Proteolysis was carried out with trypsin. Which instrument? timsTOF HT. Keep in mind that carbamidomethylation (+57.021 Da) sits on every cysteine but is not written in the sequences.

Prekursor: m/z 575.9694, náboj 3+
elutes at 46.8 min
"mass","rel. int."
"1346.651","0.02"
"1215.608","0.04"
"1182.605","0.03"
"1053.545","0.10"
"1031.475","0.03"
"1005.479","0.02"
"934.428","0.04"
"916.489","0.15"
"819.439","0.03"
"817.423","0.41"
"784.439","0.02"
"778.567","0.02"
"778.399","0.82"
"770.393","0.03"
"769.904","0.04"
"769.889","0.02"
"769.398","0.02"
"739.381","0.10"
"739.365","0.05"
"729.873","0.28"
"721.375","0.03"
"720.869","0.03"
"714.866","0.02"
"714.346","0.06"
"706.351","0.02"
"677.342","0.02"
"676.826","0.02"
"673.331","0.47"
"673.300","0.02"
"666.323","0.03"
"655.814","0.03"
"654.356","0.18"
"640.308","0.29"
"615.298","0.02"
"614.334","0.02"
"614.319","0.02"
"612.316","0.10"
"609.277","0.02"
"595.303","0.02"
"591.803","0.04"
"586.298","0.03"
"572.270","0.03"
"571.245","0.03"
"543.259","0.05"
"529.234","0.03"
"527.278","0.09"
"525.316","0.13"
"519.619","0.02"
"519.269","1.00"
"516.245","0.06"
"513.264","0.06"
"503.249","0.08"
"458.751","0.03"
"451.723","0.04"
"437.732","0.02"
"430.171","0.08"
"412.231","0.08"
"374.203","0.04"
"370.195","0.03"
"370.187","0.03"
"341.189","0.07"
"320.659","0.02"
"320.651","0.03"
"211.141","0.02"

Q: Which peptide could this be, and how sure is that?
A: GIPLYEHVYELAHGK [0.99]

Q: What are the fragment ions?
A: 341.189 is y3 | 412.231 is y4 | 525.316 is y5 | 654.356 is y6 | 817.423 is y7 | 916.489 is y8 | 458.751 is y8++ | 1053.545 is y9 | 527.278 is y9++ | 1182.605 is y10 | 591.803 is y10++ | 673.331 is y11++ | 729.873 is y12++ | 778.399 is y13++ | 519.269 is y13+++ | 720.869 is y12-H2O++ | 769.398 is y13-H2O++ | 769.889 is y13-NH3++ | 430.171 is internal YEH | 503.249 is internal PLYE | 543.259 is internal LYEH | 640.308 is internal PLYEH | 739.381 is internal PLYEHV | 721.375 is y12-H2O++ isotope | 769.904 is y13-H2O++ isotope